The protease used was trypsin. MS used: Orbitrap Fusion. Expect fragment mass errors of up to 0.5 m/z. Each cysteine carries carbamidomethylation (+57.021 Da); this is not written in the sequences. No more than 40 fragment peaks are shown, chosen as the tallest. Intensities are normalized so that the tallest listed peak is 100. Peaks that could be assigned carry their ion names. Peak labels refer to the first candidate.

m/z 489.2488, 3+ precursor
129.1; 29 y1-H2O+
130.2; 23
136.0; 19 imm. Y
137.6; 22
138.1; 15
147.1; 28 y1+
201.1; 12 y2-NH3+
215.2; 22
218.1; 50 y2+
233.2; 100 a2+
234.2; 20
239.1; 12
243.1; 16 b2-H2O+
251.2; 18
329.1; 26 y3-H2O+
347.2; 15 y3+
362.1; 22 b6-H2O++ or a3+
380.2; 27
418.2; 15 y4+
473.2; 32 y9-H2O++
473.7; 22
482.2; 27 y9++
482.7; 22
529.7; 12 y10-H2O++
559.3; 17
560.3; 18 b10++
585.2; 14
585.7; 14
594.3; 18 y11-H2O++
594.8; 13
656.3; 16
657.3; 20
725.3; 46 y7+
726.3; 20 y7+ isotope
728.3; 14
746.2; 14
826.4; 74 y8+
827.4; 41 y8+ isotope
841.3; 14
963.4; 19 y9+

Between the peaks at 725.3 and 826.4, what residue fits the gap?
A gap of 101.1 fits threonine (T), residue mass 101.0.

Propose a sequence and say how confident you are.
FIELHTGSYAEAK, 0.99

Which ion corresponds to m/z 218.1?
m/z 218.1, ion y2+, the last 2 residues (AK), charge 1+.

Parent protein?
Pyridoxine 5'-phosphate synthase (pdxJ, Q10X41), residues 149 to 161.

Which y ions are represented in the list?
y1, y2, y3, y4, y7, y8 and y9.